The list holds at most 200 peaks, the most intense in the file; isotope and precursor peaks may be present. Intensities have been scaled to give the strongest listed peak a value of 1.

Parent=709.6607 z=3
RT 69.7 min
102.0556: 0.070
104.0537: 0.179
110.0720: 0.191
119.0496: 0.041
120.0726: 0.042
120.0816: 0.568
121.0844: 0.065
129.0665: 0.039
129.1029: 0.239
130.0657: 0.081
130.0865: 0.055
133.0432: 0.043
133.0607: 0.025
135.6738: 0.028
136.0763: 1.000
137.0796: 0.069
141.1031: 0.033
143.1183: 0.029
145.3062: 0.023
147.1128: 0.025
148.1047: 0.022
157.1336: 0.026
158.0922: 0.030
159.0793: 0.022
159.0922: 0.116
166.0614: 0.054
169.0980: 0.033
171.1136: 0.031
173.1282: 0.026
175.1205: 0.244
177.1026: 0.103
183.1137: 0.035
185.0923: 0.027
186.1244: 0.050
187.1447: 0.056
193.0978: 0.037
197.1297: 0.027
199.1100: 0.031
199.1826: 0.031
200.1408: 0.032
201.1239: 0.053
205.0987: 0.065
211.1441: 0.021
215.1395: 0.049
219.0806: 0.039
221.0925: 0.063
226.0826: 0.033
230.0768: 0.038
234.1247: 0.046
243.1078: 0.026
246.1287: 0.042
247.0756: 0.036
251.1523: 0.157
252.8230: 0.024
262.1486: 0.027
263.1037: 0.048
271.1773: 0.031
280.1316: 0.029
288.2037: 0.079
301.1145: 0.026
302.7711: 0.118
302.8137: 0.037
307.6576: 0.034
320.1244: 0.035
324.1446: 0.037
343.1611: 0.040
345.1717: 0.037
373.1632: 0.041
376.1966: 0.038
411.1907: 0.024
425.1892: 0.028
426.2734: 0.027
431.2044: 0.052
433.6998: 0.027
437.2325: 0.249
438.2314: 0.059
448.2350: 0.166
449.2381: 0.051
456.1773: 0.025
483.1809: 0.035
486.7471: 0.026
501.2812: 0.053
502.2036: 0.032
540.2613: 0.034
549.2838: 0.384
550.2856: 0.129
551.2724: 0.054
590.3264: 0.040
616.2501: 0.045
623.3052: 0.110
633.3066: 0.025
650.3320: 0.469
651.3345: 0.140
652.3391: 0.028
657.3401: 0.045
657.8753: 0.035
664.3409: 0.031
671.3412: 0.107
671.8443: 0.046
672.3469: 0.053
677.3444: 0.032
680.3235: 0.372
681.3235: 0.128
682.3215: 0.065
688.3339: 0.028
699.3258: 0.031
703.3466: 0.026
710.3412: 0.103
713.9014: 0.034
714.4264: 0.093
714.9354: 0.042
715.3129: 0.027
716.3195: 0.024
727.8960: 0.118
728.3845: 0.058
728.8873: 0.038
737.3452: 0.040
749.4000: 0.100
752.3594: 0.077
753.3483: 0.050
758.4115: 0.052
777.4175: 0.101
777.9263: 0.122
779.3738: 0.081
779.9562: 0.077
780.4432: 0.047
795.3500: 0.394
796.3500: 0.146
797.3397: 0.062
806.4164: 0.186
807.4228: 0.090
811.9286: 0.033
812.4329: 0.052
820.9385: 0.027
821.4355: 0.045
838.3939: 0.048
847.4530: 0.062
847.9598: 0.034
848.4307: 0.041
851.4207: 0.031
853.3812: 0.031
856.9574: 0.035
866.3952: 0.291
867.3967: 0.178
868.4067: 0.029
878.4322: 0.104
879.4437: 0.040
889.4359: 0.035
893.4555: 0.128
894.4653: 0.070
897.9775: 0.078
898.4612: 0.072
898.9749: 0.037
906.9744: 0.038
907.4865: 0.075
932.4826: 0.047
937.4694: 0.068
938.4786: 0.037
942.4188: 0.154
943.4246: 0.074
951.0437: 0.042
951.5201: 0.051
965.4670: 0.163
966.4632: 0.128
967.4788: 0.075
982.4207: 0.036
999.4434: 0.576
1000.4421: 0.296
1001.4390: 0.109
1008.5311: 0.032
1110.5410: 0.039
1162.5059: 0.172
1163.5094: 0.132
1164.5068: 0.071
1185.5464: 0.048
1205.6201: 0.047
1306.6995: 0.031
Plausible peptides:
1) IHWWENVYGFDMTC(+57.02)IR: 0.99
Mods: carbamidomethylation on C14
Theoretical neutral mass: 2125.9502 Da
Mass error: +4.7 ppm
Matched intensity: 57%
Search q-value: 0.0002
Observed mass: 2125.960 Da
Order taken from the database: I1-H2
Labelled peaks:
102.06: imm(E)
104.05: imm(M)
110.07: imm(H)
120.08: imm(F)
121.08: imm(F) isotope
133.04: imm(C(cam))
136.08: imm(Y)
137.08: imm(Y) isotope
158.09: y1-NH3
159.09: imm(W)
175.12: y1
177.10: int. GF-CO
193.10: int. YG-CO
205.10: int. GF
219.08: int. DM-CO
221.09: int. YG
247.08: int. DM
251.15: b2
263.10: int. FD
271.18: y2-NH3
288.20: y2
320.12: int. GFD
324.14: int. HW
343.16: int. ENV
425.19: b6-NH3++
431.20: y3-NH3
433.70: b6++
437.23: b3
438.23: b3 isotope
448.24: y3
449.24: y3 isotope
549.28: y4
550.29: y4 isotope
616.25: int. WWEN
623.31: b4
680.32: y5
681.32: y5 isotope
682.32: y5 2nd isotope
752.36: b5
795.35: y6
796.35: y6 isotope
866.40: b6
867.40: b6 isotope
868.41: b6 2nd isotope
937.47: a7
938.48: a7 isotope
942.42: y7
943.42: y7 isotope
965.47: b7
966.46: b7 isotope
982.42: y8-NH3
999.44: y8
1000.44: y8 isotope
1001.44: y8 2nd isotope
1162.51: y9
1163.51: y9 isotope
1164.51: y9 2nd isotope
1185.55: b9

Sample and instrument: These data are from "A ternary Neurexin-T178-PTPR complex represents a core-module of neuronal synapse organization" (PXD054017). Organisms in this study: Mus musculus and Rattus norvegicus. Protein cleavage by trypsin. Method used for fragmentation: HCD.